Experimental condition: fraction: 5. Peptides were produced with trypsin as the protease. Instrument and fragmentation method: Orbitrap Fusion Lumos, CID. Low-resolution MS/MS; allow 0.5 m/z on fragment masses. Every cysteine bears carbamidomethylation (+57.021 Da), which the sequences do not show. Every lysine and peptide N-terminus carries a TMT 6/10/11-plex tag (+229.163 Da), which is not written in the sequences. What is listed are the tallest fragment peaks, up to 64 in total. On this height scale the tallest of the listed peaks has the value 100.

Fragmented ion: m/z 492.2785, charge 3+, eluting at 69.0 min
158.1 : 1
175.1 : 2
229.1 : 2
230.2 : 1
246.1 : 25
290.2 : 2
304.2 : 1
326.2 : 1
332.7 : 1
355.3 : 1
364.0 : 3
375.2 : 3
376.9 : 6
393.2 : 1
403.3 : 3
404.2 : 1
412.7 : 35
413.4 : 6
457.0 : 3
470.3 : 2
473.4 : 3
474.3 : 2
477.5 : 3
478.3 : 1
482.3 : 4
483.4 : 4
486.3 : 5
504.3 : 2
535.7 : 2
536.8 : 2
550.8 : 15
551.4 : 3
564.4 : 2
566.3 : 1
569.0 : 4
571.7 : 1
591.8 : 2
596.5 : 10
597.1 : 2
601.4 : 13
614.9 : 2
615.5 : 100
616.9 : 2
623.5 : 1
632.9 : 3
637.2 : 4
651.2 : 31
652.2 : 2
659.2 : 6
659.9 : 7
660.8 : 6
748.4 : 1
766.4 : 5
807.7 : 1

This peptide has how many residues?
The peptide has 10 residues.

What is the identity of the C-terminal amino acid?
Residue: arginine (R).

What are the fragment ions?
175.1 -> y1, 229.1 -> y2-NH3, 246.1 -> y2, 375.2 -> y3, 412.7 -> b5²⁺, 482.3 -> b2-NH3, 550.8 -> b7²⁺, 596.5 -> b3, 615.5 -> b8²⁺, 651.2 -> b9²⁺ or y5, 766.4 -> y6

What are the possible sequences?
LRPLDFEEAR, probability 99%

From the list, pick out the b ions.
b3, b5, b7 and b8.

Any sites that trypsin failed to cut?
None.

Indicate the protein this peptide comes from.
KIF-binding protein (KIFBP, Q96EK5), residues 384 to 393.